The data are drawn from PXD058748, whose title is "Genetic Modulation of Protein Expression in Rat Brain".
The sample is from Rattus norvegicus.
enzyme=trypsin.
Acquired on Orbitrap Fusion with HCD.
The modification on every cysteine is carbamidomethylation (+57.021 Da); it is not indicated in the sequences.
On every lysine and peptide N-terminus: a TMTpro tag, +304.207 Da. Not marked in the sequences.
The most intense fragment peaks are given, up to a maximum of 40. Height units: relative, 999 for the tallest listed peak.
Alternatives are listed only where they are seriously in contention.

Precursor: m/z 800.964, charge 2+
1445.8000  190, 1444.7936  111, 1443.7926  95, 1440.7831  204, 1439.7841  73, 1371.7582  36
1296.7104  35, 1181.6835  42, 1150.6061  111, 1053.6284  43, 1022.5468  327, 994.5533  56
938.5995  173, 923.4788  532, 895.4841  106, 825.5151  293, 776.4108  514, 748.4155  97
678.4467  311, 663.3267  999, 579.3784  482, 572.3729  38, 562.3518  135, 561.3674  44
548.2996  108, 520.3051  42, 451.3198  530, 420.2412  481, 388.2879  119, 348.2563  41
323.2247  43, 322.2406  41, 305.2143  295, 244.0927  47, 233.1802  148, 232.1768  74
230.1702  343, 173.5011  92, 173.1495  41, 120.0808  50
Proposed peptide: DQDIFVQK (0.99)
Calculated monoisotopic mass: 1599.9118 Da
Measured neutral mass: 1599.913 Da
Residues whose order the peaks leave open: none
What each peak is: 120.0808: Imm-F, 244.0927: int(QD), 305.2143: whole tag, 420.2412: b(1)+, 451.3198: y(1)+, 520.3051: a(2)+, 548.2996: b(2)+, 561.3674: y(2)-H2O+, 562.3518: y(2)-NH3+, 579.3784: y(2)+, 663.3267: b(3)+, 678.4467: y(3)+, 748.4155: a(4)+, 776.4108: b(4)+, 825.5151: y(4)+, 895.4841: a(5)+, 923.4788: b(5)+, 938.5995: y(5)+, 994.5533: a(6)+, 1022.5468: b(6)+, 1053.6284: y(6)+, 1150.6061: b(7)+, 1181.6835: y(7)+